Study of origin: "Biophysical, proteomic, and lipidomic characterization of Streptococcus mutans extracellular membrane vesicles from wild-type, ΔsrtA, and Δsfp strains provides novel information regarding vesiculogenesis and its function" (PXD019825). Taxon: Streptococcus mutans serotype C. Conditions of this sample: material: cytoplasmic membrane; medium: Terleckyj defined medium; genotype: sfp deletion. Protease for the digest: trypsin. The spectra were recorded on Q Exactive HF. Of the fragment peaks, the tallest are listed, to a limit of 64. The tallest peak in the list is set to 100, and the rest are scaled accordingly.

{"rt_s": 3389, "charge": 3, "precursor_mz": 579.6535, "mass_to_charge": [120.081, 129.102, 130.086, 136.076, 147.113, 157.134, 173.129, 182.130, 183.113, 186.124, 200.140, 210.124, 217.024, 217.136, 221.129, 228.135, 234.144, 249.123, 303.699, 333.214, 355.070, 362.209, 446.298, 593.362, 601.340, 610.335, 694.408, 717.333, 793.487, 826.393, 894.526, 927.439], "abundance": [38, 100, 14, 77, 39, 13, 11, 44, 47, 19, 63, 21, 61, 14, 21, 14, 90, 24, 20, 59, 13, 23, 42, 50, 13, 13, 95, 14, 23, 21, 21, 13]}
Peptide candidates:
* QVVGKDTDTVTFLVSK [99%]
Calculated monoisotopic mass: 1735.9356 Da; Intensity explained: 70%; Bond coverage: 9 of 15; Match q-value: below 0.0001; Protein match: 30S ribosomal protein S1 (rpsA, A0AAX1K3H4); Precursor neutral mass: 1735.939 Da; Residues the ladder does not order: Q1-V2, V3-D8
Peak assignments: immonium F = 120.081; y(1)-H2O = 129.102; y(1)-NH3 = 130.086; y(1) = 147.113; int GK = 186.124; a(2) = 200.140; b(2)-H2O = 210.124; int TF-CO = 221.129; b(2) = 228.135; y(2) = 234.144; int TF = 249.123; y(3) = 333.214; int TFL = 362.209; y(4) = 446.298; y(5) = 593.362; y(6) = 694.408; y(7) = 793.487; b(8)-NH3 = 826.393; y(8) = 894.526; b(9)-NH3 = 927.439